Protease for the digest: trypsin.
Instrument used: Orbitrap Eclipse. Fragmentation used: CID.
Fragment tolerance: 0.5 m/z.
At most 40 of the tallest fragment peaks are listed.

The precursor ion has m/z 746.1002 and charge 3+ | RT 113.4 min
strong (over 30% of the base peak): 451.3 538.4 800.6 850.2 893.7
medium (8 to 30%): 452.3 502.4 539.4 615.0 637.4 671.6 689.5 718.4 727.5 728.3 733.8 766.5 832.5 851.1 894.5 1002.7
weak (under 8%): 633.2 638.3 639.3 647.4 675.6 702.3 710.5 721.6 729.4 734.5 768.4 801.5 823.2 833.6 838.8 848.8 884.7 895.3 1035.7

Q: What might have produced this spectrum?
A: (tmtpro)-WVELPWLLEEVSK(tmtpro) (confidence 99%)

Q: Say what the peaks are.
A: 451.3 (y1) | 452.3 (y1 M+1) | 538.4 (y2) | 539.4 (y2 M+1) | 615.0 (b7++) | 637.4 (y3) | 671.6 (b8++) | 766.5 (y4) | 800.6 (b10++) | 832.5 (b4) | 833.6 (b4 M+1) | 850.2 (b11++) | 884.7 (b12-H2O++) | 893.7 (b12++)

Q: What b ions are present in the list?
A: b4, b7, b8, b10, b11 and b12.

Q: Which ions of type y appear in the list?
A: y1, y2, y3 and y4.

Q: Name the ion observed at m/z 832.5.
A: It is b4 at m/z 832.5: the first 4 residues (WVEL), charge 1+.